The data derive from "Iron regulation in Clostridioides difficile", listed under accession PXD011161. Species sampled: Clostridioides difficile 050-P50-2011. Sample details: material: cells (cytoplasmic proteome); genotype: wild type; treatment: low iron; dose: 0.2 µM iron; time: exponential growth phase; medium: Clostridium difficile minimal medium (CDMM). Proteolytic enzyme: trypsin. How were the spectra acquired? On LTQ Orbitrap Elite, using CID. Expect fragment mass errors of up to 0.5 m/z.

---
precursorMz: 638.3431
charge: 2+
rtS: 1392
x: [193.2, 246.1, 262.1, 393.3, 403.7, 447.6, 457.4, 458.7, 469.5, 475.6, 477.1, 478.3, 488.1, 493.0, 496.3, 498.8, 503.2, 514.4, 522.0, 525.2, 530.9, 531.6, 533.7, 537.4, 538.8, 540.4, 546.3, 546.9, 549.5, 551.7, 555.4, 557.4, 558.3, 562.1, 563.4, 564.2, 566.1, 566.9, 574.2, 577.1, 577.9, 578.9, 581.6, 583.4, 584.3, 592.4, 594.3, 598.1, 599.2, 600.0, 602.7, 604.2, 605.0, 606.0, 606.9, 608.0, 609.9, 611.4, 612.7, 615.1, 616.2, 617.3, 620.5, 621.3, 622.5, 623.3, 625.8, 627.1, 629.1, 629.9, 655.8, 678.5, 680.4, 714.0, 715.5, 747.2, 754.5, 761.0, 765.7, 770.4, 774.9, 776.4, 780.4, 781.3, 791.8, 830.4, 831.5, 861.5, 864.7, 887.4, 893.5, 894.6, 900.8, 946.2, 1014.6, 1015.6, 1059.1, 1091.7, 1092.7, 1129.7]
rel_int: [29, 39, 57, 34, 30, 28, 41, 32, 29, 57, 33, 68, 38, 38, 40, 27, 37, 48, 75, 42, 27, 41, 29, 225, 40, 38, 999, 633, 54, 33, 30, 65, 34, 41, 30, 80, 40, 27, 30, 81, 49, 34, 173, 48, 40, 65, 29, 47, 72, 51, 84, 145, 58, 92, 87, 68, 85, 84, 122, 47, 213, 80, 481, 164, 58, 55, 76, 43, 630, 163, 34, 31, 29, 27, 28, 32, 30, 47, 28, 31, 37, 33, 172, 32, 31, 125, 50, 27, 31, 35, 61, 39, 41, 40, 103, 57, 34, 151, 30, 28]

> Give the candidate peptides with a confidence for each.
* IAPTISTSKDDK, probability 99%

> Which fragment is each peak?
546.3 is y10++; 629.1 is prec-H2O++; 537.4 is y10-H2O++; 780.4 is y7; 1091.7 is y10; 1014.6 is b10; 478.3 is b5-H2O; 592.4 is y5; 893.5 is y8; 1015.6 is b10 isotope; 262.1 is y2; 583.4 is b6; 496.3 is b5; 894.6 is y8 isotope; 781.3 is y7 isotope; 1092.7 is y10 isotope; 1129.7 is b11

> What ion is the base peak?
The m/z 546.3 peak is y10++, meaning the last 10 residues (PTISTSKDDK), charge 2+.

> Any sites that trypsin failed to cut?
The number of missed sites is 1: after K9.